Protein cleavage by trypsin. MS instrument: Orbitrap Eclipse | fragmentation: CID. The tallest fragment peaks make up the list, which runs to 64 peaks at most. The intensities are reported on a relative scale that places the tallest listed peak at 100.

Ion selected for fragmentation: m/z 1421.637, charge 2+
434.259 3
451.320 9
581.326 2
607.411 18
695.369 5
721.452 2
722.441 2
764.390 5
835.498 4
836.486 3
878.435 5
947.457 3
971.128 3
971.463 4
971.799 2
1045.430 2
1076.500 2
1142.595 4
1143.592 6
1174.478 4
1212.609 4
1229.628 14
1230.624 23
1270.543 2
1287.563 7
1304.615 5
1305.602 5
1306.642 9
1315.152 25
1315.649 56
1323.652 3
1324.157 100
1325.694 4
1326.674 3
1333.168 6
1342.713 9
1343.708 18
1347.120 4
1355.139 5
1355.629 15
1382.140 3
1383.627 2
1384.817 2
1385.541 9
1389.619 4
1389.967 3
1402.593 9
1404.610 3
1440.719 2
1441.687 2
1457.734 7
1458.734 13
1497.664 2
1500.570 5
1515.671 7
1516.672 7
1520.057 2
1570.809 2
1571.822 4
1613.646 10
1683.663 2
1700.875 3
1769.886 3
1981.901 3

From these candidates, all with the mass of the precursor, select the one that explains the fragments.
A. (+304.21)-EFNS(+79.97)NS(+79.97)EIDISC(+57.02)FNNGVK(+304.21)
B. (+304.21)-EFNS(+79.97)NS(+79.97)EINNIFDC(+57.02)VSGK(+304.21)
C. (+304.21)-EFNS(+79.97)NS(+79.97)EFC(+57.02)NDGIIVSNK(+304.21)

Pick A, (+304.21)-EFNS(+79.97)NS(+79.97)EIDISC(+57.02)FNNGVK(+304.21). Count of matched b and y ions: 15 for A, 10 for B and 5 for C.

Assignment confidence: very high
Peak assignments:
- 451.320: y(1)
- 607.411: y(3)
- 721.452: y(4)
- 835.498: y(5)
- 1142.595: y(7)
- 1229.628: y(8)
- 1342.713: y(9)
- 1457.734: y(10)
- 1570.809: y(11)
- 434.259: b(1)
- 581.326: b(2)
- 695.369: b(3)
- 1385.541: b(8)
- 1500.570: b(9)
- 1613.646: b(10)
- 1212.609: y(8)-NH3
- 1325.694: y(9)-NH3
- 1440.719: y(10)-NH3
- 764.390: b(4)-H3PO4
- 878.435: b(5)-H3PO4
- 1045.430: b(6)-H3PO4
- 1174.478: b(7)-H3PO4
- 1287.563: b(8)-H3PO4
- 1402.593: b(9)-H3PO4
- 1515.671: b(10)-H3PO4
- 1683.663: b(11)-NH3
- 1516.672: b(10)-H3PO4 iso1